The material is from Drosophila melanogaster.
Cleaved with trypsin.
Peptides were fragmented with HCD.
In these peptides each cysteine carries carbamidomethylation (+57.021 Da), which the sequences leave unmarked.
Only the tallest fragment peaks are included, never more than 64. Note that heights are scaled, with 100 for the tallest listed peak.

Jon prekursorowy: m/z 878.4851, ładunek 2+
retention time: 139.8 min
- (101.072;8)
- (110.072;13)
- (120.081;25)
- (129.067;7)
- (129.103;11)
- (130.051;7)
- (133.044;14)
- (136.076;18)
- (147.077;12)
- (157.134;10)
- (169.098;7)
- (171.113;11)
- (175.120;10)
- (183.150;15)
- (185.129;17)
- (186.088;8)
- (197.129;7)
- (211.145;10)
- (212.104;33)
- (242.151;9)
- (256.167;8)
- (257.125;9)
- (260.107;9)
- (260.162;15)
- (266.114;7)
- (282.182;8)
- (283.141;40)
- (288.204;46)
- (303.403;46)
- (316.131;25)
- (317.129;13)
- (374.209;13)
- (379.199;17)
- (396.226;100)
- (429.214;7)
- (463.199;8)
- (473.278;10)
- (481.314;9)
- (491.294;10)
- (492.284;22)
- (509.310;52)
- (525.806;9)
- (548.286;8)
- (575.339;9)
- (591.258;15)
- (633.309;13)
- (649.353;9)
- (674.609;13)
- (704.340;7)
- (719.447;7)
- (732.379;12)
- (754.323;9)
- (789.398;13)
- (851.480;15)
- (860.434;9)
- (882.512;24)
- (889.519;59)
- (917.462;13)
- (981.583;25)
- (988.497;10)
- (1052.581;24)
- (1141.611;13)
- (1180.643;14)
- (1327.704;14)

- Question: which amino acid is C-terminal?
  Alanine (A)

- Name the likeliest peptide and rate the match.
  1. NPALIPLYVCVGAGAIGA [0.99]

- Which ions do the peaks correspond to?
  396.226 is b4; 509.310 is b5; 283.141 is b3; 212.104 is b2; 981.583 is b9; 882.512 is b8; 492.284 is b5-NH3; 136.076 is Y immonium; 379.199 is b4-NH3; 260.162 is y3; 133.044 is C(cam) immonium; 1141.611 is b10; 317.129 is internal-CVG; 374.209 is internal-PLY; 633.309 is internal-PLYVC; 147.077 is y2; 732.379 is internal-PLYVCV; 473.278 is internal-PLYV; 242.151 is y3-H2O; 257.125 is internal-GAGA; 481.314 is a5; 186.088 is internal-GAG; 282.182 is internal-PAL; 129.067 is y2-H2O; 266.114 is b3-NH3; 719.447 is b7

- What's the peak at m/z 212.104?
  The annotation at m/z 212.104 is b2, which stands for the first 2 residues (NP), charge 1+.